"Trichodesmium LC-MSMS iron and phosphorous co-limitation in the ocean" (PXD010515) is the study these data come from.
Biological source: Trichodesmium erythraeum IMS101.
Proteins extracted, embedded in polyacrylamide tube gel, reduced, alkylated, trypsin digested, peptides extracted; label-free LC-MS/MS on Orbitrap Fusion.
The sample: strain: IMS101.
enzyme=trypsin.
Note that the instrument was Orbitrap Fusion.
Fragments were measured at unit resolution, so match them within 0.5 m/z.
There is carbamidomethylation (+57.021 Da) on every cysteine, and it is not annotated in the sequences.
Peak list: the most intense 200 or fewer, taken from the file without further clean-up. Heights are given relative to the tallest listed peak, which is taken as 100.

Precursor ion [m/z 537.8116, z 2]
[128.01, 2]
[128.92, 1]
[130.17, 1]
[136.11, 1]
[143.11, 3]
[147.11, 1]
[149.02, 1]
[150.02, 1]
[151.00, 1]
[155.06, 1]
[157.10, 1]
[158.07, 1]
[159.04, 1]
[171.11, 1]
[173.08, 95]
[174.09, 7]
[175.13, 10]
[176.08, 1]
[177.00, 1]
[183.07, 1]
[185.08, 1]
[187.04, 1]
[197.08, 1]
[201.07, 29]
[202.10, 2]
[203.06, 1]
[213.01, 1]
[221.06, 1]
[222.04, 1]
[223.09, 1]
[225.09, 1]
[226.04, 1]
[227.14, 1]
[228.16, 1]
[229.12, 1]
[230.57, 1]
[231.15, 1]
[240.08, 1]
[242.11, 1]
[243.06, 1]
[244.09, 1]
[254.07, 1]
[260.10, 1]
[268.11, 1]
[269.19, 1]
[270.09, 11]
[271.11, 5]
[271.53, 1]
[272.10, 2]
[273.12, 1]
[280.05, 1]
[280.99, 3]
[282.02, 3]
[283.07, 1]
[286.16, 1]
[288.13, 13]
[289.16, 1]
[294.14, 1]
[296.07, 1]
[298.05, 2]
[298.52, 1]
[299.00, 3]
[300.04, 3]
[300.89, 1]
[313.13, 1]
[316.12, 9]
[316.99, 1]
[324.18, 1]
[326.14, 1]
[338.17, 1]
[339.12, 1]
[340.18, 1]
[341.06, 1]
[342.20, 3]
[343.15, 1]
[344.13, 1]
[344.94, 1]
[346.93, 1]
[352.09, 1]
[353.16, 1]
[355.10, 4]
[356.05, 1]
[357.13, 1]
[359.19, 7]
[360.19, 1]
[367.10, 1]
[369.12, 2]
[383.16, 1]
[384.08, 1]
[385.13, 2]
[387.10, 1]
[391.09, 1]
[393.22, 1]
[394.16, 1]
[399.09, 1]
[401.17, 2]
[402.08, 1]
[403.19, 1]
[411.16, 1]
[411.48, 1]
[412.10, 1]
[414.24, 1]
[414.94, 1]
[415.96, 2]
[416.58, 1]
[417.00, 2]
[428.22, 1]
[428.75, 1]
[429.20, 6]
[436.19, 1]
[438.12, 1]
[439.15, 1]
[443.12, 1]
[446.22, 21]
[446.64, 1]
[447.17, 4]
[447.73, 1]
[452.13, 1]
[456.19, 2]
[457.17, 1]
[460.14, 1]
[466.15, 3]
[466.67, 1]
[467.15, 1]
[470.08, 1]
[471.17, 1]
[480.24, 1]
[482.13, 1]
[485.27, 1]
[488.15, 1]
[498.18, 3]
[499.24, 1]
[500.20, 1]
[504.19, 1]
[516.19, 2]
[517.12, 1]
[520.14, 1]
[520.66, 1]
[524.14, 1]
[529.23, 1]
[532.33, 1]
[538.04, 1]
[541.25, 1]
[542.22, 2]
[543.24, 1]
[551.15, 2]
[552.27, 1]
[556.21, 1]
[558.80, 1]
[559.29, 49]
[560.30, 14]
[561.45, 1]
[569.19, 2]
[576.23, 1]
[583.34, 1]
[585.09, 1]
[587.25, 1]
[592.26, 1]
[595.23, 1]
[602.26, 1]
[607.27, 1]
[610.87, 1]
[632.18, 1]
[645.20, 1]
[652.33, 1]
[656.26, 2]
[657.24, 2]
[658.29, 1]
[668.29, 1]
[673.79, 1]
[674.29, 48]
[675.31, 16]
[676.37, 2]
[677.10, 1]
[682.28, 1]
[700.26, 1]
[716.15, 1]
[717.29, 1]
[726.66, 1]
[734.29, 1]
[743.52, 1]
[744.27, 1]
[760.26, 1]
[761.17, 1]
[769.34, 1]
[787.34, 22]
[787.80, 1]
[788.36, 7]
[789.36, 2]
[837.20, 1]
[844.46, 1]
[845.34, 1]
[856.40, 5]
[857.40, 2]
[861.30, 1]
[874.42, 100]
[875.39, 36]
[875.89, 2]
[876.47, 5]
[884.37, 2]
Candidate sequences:
  SLSLDISAIR | confident, 99%
Mods: none
Chemical formula: C46H83N13O16
Calculated monoisotopic mass: 1073.6081 Da
Mass error: +0.5 ppm
Bond coverage: 6 of 9
Species: Trichodesmium erythraeum
Order not fixed by the main ion series: S1-L2, S3-L4, A8-I9
Peak identities: a_2 = 173.08, y_1 = 175.13, b_2 = 201.07, b_3-18 or y_2-18 = 270.09, b_3 or y_2 = 288.13, y_3-17 = 342.20, y_3 = 359.19, y_3 M+1 = 360.19, y_4-17 = 429.20, y_4 = 446.22, b_5-18 = 498.18, y_5-17 = 542.22, y_5-17 M+1 = 543.24, y_5 = 559.29, y_5 M+1 = 560.30, y_6-18 = 656.26, y_6 = 674.29, y_6 M+1 = 675.31, b_8 or y_7 = 787.34, y_8-18 = 856.40, y_8 = 874.42, y_8 M+1 = 875.39